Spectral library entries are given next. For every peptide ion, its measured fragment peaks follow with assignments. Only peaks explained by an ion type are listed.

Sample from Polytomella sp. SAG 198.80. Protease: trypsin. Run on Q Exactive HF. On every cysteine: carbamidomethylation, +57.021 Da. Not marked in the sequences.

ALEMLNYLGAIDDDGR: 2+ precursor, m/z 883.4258
102.055	1	imm E
136.076	5	imm Y
171.113	3	LG internal
175.119	7	y1
185.128	6	b2
228.134	5	LN internal
232.139	6	y2
245.129	3	ML internal
314.171	6	b3
347.169	3	y3
462.194	6	y4
818.360	25	y8
874.901	13	precursor-17(2+)
931.443	52	y9
1094.501	49	y10
1208.552	100	y11
1321.632	38	y12
Probability: 0.99

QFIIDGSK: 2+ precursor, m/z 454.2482
120.081	6	imm F
129.102	10	y1-18
130.086	6	y1-17
147.113	11	y1
234.145	5	y2
248.139	7	a2
258.123	19	b2-18
291.166	42	y3
342.201	3	IID internal
371.209	13	b3-18
373.172	3	IDGS internal
388.182	5	y4-18
406.193	64	y4
445.242	46	precursor-18(2+)
484.297	31	b4-18
519.277	100	y5
599.324	66	b5-18
614.353	8	y6-18
632.361	85	y6
656.339	9	b6-18
779.426	17	y7
Probability: 0.99

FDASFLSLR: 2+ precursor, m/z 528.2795
120.081	18	imm F
158.092	2	y1-17
173.128	1	LS-28 internal
175.119	10	y1
201.123	2	LS internal
233.165	3	FL-28 internal
235.107	10	a2
261.159	1	FL internal
263.102	16	b2
271.176	2	y2-17
330.183	1	SFL-18 internal
334.139	2	b3
348.194	1	SFL internal
358.210	3	y3-17
375.237	9	y3
403.160	3	b4-18
471.292	2	y4-17
488.318	16	y4
635.390	33	y5
722.418	57	y6
775.441	9	y7-18
793.456	100	y7
908.480	74	y8
Probability: 0.99

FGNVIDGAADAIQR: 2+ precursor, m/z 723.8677
120.081	5	imm F
175.118	6	y1
205.097	2	b2
319.138	17	b3
390.212	11	a4
418.207	7	b4
487.295	16	y4
585.291	4	y5-17
673.355	14	y6
744.386	11	y7
801.419	63	y8
899.421	6	y9-17
916.442	82	y9
1029.524	100	y10
1128.585	8	y11
Probability: 0.99